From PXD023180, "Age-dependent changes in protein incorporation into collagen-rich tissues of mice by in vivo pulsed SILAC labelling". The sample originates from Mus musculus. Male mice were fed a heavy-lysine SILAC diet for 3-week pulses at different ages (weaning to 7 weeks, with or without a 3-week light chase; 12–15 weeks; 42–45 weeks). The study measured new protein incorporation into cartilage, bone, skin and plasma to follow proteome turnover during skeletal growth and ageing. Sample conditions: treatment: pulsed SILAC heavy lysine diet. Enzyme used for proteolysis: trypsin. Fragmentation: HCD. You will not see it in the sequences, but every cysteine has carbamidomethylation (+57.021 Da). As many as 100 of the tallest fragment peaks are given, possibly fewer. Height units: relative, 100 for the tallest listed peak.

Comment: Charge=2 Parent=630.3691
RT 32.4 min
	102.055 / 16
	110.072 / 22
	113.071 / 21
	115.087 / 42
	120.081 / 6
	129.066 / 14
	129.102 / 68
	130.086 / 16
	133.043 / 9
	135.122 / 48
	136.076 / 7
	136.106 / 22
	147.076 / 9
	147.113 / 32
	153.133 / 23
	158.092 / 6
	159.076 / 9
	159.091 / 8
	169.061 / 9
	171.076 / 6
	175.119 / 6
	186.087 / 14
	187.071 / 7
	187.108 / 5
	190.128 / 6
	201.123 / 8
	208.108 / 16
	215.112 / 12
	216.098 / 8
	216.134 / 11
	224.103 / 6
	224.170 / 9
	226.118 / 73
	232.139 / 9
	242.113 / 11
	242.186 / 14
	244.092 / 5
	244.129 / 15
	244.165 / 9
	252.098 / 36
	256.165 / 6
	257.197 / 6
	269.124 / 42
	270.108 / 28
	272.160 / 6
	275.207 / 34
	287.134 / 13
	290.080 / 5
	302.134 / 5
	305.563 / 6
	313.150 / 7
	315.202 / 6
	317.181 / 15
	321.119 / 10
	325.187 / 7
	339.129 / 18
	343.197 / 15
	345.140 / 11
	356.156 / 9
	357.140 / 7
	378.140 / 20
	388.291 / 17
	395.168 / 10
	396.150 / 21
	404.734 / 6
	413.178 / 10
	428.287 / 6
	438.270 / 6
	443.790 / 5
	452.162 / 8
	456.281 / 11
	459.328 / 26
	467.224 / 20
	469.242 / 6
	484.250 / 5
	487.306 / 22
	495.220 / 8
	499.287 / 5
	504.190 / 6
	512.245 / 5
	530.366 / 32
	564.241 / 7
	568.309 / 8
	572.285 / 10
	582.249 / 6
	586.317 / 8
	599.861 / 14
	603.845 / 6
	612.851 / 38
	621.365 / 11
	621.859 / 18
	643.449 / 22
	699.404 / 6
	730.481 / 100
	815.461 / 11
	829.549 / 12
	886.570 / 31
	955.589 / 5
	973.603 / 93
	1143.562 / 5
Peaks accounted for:
102.055,a1
129.102,y1-H2O
130.086,y1-NH3
147.113,y1
226.118,internal SGV-H2O
244.129,internal SGV
256.165,internal LAA
257.197,y2-H2O
269.124,b2-H2O
270.108,b2-NH3
272.160,internal SLA
275.207,y2
287.134,b2
343.197,internal SLAA
356.156,b3-H2O
357.140,b3-NH3
388.291,y3
413.178,b4-H2O
443.790,y9^2+
459.328,y4
487.306,y10^2+
512.245,b5-H2O
530.366,y5
621.365,prec-H2O^2+
621.859,prec-NH3^2+
643.449,y6
730.481,y7
829.549,y8
886.570,y9
955.589,y10-H2O
973.603,y10
Candidate: ER[Deamidated]SGVSLAALKK
Certainty: 0.90
Elemental formula: C54H98N16O18
Theoretical neutral mass: 1258.7245 Da
Error: -0.7 ppm
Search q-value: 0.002
Neutral mass: 1258.724 Da
Residues whose order the peaks leave open: E1-R2